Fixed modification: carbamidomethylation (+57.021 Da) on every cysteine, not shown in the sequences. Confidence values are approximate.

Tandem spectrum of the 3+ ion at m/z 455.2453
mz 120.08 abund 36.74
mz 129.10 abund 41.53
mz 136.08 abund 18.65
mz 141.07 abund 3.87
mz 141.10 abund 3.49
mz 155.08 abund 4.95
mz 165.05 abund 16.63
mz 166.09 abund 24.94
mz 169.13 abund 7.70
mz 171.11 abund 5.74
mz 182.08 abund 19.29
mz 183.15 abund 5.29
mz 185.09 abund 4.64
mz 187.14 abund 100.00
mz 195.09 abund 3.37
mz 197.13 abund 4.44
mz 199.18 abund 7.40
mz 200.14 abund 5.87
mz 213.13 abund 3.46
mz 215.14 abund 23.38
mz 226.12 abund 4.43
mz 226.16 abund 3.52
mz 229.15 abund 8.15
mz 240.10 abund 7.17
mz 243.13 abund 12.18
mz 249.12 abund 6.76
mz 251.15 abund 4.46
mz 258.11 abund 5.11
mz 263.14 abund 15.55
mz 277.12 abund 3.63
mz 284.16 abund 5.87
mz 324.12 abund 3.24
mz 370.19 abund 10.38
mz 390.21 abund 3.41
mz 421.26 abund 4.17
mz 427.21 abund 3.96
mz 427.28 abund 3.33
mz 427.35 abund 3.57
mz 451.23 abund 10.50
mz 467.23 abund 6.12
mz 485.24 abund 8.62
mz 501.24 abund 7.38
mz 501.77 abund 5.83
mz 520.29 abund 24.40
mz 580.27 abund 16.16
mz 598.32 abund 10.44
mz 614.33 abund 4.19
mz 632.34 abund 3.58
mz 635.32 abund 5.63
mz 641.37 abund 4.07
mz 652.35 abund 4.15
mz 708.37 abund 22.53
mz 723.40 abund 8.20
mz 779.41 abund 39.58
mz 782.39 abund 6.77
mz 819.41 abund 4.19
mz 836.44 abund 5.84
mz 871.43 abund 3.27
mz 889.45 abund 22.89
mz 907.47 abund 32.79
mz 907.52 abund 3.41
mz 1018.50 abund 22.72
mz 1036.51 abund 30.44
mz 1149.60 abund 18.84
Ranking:
1. TIIEQAKEREF: 99%
Mods: none
Theoretical neutral mass: 1362.7143 Da
Intensity explained: 57%
Backbone bonds with an ion: 8 of 10
Protein's organism: Caenorhabditis elegans
Measured neutral mass: 1362.714 Da
Stretches of unproven order: T1-I2, R9-E10
What each peak is:
- 120.08: imm(F)
- 166.09: y1
- 187.14: a2
- 197.13: b2-18
- 200.14: internal AK
- 215.14: b2
- 226.12: y3^2+
- 240.10: internal EQ-18
- 243.13: internal IE
- 258.11: internal EQ
- 277.12: y2-18
- 390.21: y6^2+
- 451.23: y3
- 580.27: y4
- 708.37: y5
- 779.41: y6
- 889.45: y7-18
- 907.47: y7
- 1018.50: y8-18
- 1036.51: y8
- 1149.60: y9

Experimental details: Organism of origin: Caenorhabditis elegans. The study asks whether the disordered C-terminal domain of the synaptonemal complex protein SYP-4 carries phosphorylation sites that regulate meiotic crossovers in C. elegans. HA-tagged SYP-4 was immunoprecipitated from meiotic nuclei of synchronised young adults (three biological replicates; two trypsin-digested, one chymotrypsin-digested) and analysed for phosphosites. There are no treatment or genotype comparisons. Sample details: strain: syp-4::ha(ie29); gfp::cosa-1(meIs8); genotype: HA-tagged SYP-4, GFP-tagged COSA-1; material: meiotic nuclei from germline; time: young adult (48 hours after L1); medium: peptone-enriched nematode growth medium with E. coli OP50; treatment: bait: anti-HA antibody (SYP-4::HA); extract: anti-HA immunoprecipitation, in-gel digestion. Proteolysis: chymotrypsin.